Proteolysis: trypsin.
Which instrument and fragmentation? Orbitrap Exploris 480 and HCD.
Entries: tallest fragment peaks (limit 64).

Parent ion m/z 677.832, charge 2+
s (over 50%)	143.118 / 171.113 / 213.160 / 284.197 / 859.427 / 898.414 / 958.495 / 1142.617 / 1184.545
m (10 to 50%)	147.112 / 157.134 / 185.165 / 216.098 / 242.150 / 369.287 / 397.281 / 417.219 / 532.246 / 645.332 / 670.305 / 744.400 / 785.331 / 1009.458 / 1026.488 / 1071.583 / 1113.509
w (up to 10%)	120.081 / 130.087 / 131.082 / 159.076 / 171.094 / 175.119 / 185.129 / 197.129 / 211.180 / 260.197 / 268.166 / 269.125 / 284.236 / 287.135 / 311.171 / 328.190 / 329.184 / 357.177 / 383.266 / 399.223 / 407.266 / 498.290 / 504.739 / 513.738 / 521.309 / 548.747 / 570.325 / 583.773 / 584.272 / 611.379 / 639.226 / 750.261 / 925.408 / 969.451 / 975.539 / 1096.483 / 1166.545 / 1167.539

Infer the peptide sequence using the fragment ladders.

From precursor m/z 677.832 and charge 2+, the neutral mass comes to 1353.649 Da.

We read the y series from the C-terminus, starting from water plus a proton (19.018):
y1 147.112: +128.094 = K
y2 260.197: +113.085 = L/I
y3 407.266: +147.069 = F
y4 521.309: +114.043 = N
y5 670.305: +148.996 = C(+45.99)
y6 785.331: +115.026 = D
y7 898.414: +113.083 = L/I
y9 1113.509: +215.095 = a gap that fits N + T, or Q + S (order open)
y10 1184.545: +71.036 = A
From the last y ion up to MH+: 170.11 = a gap that fits A + V, or G + L/I (order open)

b-ion series, N-terminus onward, starting at 1.007 (a proton):
b2 171.113: +170.106 = a gap that fits A + V, or G + L/I (order open)
b3 242.150: +71.037 = A
b4 329.184: +87.034 = S
b6 570.325: +241.141 = a gap that fits L/I + Q (order open)

b 329.184 plus y 898.414 differs from the neutral mass plus two protons by 128.07 = Q

Combined: <gap 170.106>ASQLDC[Methylthio]NFLK. These steps give only the mass of each gap. L stands for leucine or isoleucine, which have the same mass.

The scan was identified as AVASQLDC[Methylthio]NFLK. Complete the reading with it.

Gap 170.106 -> AV (170.106)
Its calculated mass is 1353.642 Da, and the precursor gives 1353.649.

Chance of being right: 99%
Fragment assignments:
147.11 y1+ +K
260.20 y2+ +L
407.27 y3+ +F
521.31 y4+ +N
670.31 y5+ +C[Methylthio]
785.33 y6+ +D
898.41 y7+ +L
513.74 y8++ +Q
1113.51 y9+ +S
1184.55 y10+ +A
171.11 b2+ +AV
242.15 b3+ +A
329.18 b4+ +S
570.33 b6+ +QL
130.09 y1-NH3+
504.74 y8-H2O++
1096.48 y9-NH3+
548.75 y9-NH3++
583.77 y10-H2O++
311.17 b4-H2O+
143.12 a2+
131.08 AS-CO internal
159.08 AS internal
216.10 SQ internal
269.13 ASQ-H2O internal
287.14 ASQ internal
357.18 QLD internal
120.08 imm F
584.27 y10-H2O++ iso1
Likely interfering peptide: LVAIVDVIDQNR, 2+, precursor 677.89. Ions: y1+ 175.12, b2+ 213.16, b3+ 284.20, b4+ 397.28, y3+ 417.22, y4+ 532.25, b6+ 611.38, y5+ 645.33, y6+ 744.40, y7+ 859.43, y8+ 958.50, y9+ 1071.58, y10+ 1142.62